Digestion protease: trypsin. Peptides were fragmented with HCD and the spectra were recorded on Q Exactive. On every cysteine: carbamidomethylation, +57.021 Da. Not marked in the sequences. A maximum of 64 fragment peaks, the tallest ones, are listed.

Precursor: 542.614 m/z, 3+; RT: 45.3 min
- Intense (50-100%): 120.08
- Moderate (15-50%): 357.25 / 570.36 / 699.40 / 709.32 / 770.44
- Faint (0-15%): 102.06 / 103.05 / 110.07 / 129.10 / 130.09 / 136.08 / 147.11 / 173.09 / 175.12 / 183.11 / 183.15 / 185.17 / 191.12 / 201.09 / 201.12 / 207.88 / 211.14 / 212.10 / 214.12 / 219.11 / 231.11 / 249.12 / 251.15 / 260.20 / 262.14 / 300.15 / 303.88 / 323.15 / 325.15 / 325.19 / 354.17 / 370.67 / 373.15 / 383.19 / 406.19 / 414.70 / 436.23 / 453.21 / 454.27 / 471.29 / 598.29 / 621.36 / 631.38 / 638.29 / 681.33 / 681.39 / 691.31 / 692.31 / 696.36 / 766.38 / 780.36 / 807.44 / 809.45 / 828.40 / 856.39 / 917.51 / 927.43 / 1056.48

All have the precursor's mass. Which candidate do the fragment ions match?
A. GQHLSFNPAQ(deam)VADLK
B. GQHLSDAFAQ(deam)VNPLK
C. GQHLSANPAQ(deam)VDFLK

B.

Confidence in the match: near certain
Fragment annotation:
147.11 y1 +K
260.20 y2 +L
357.25 y3 +P
471.29 y4 +N
570.36 y5 +V
699.40 y6 +Q(deam)
770.44 y7 +A
917.51 y8 +F
323.15 b3 +GQH
436.23 b4 +L
638.29 b6 +SD
709.32 b7 +A
856.39 b8 +F
927.43 b9 +A
1056.48 b10 +Q(deam)
129.10 y1-H2O
130.09 y1-NH3
454.27 y4-NH3
691.31 b7-H2O
681.33 a7
828.40 a8
173.09 int AQ(deam)-CO
183.11 int LS-H2O
183.15 int PL-CO
191.12 int AF-CO
201.09 int AQ(deam)
201.12 int LS
211.14 int PL
212.10 int NP
214.12 int VN
219.11 int AF
251.15 int HL
300.15 int AQ(deam)V
325.19 int NPL
453.21 int HLSD
110.07 H immonium
120.08 F immonium